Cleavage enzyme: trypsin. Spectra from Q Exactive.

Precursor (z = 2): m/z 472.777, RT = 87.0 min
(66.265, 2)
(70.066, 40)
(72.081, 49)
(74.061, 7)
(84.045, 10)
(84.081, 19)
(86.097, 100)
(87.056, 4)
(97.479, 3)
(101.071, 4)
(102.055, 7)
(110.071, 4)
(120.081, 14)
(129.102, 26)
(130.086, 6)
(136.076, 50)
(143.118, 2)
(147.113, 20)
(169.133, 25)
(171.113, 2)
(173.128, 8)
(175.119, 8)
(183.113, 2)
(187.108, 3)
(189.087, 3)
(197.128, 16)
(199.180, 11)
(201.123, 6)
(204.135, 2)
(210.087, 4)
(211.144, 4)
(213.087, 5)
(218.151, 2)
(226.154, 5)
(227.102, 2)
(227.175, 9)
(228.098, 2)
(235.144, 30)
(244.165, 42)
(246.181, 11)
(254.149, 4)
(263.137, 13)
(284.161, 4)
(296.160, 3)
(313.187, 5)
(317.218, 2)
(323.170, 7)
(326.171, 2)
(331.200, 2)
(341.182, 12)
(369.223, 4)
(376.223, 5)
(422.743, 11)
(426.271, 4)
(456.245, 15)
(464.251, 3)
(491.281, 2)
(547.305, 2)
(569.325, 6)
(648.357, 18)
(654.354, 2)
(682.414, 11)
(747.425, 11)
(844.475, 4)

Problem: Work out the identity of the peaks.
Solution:
y1	147.113
y2	244.165
y4	456.245
y5	569.325
y6	682.414
b2	263.137
b3	376.223
y1-H2O	129.102
y1-NH3	130.086
y2-H2O	226.154
y3-H2O	341.182
a2	235.144
int(IL-CO)	199.180
int(LP)	211.144
int(PD)	213.087
int(IL)	227.175
int(LPD)	326.171
imm(P)	70.066
imm(V)	72.081
imm(K-NH3)	84.081
imm(L/I)	86.097
imm(Y)	136.076

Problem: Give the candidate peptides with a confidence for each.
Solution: YVILPDPK, 99%

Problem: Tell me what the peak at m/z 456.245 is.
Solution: m/z 456.245 is labelled y4, which refers to the last 4 residues (PDPK), charge 1+.

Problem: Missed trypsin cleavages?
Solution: No missed sites.

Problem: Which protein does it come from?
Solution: Alpha-1,3-mannosyltransferase MNN1 (MNN1, P39106), residues 671 to 678.

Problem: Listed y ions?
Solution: y1, y2, y4, y5 and y6.